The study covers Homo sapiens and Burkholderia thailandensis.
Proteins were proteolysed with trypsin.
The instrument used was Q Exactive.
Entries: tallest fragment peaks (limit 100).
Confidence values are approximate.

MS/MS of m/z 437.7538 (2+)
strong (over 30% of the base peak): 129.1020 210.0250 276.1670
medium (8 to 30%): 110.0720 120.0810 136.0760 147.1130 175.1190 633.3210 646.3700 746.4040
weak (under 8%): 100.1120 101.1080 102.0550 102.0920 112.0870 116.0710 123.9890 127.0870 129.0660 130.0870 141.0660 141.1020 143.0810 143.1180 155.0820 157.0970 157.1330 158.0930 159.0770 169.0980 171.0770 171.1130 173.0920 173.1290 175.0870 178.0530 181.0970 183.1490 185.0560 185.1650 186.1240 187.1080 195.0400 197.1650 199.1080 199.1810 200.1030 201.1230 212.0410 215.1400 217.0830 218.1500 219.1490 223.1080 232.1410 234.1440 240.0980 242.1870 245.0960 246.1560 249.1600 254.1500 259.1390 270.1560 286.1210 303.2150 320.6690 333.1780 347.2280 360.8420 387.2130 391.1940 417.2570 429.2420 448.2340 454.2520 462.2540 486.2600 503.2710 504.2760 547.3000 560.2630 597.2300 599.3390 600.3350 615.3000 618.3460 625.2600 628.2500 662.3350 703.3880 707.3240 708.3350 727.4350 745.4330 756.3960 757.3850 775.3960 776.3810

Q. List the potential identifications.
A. KIEIDTR [99%]

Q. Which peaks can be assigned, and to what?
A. a1 = 101.1080 | immonium E = 102.0550 | immonium R-NH3 = 112.0870 | y1-NH3 = 158.0930 | y1 = 175.1190 | b4-NH3++ = 234.1440 | b2 = 242.1870 | y2-NH3 = 259.1390 | y2 = 276.1670 | y3 = 391.1940 | parent-NH3++ = 429.2420 | y4 = 504.2760 | b5 = 599.3390 | y5 = 633.3210 | y6 = 746.4040

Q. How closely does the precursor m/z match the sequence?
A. With a calculated m/z of 437.7533, the error comes to +1.2 ppm.

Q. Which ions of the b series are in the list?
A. b2 and b5.

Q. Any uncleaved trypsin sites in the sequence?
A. The missed-cleavage count is 1, with no cut after K1.